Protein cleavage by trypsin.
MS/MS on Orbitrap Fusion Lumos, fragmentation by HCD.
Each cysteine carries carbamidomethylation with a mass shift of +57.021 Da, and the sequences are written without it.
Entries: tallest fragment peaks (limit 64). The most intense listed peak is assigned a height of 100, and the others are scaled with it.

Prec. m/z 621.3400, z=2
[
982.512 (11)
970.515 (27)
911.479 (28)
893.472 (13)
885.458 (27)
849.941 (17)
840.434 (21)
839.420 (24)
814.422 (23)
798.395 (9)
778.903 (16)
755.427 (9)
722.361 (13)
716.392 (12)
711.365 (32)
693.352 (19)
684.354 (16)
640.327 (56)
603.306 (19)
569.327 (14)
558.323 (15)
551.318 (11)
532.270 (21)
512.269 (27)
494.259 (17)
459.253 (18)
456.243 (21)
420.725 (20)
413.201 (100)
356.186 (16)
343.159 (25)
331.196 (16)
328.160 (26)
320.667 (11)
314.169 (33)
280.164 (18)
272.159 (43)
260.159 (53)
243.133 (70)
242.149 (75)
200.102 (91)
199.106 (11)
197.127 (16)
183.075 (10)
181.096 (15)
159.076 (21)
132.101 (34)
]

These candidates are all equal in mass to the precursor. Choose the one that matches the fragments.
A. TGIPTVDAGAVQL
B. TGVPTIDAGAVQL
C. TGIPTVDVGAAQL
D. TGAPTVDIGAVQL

C - TGIPTVDVGAAQL. Looking at matched b and y ions, we get 9 for A, 8 for B, 13 for C and 4 for D.

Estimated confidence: 99%
Fragment assignments:
| m/z | ion |
|---|---|
| 132.101 | y(1) |
| 159.076 | b(2) |
| 200.102 | int(GAA) |
| 242.149 | y(2)-H2O |
| 243.133 | y(2)-NH3 |
| 260.159 | y(2) |
| 272.159 | b(3) |
| 314.169 | y(3)-NH3 |
| 328.160 | int(GAAQ) |
| 331.196 | y(3) |
| 343.159 | int(DVGA) |
| 413.201 | int(PTVD) |
| 459.253 | y(5) |
| 512.269 | int(PTVDV) |
| 551.318 | b(6)-H2O |
| 558.323 | y(6) |
| 569.327 | b(6) |
| 684.354 | b(7) |
| 840.434 | b(9) |
| 893.472 | b(10)-H2O |
| 911.479 | b(10) |
| 970.515 | y(10) |
| 982.512 | b(11) |